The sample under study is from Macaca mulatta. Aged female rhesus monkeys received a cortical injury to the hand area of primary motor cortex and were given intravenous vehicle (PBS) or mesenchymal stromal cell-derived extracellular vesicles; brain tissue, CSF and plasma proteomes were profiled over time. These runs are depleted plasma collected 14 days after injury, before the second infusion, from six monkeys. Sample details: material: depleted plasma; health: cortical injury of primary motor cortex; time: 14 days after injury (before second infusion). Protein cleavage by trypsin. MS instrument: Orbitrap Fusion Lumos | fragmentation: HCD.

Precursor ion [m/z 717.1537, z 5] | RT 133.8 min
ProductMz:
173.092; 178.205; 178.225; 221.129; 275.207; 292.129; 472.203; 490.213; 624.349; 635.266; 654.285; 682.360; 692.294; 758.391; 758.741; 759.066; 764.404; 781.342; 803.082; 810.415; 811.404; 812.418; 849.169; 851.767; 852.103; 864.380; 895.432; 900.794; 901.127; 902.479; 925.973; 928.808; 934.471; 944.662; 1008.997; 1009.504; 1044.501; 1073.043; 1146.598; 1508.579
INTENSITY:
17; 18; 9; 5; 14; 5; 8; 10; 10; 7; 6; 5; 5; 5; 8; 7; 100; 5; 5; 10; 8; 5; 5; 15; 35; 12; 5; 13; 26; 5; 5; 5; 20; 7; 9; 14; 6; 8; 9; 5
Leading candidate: TATSEYQTFFDPRTFGLGEADC[Carbamidomethyl]GLRPLFEKK, probability 0.90
Modified residues: carbamidomethylation on C22; Theoretical neutral mass: 3580.7297 Da; Error: +0.7 ppm; Bond coverage: 9 of 30; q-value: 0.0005; Residues the ladder does not order: T1-A2, T3-E5, Y6-Q7, F10-D11, P12-L17, G18-D21, C22-E29
Annotated peaks:
764.404 → y20 3+
852.103 → y22 3+ iso1
901.127 → y23 3+ iso1
934.471 → y24 3+
173.092 → b2
851.767 → y22 3+
275.207 → y2
900.794 → y23 3+
864.380 → b8-H2O
624.349 → y10 2+
490.213 → b5
810.415 → y14 2+
472.203 → b5-H2O
635.266 → b6-H2O
292.129 → internal YQ
781.342 → b7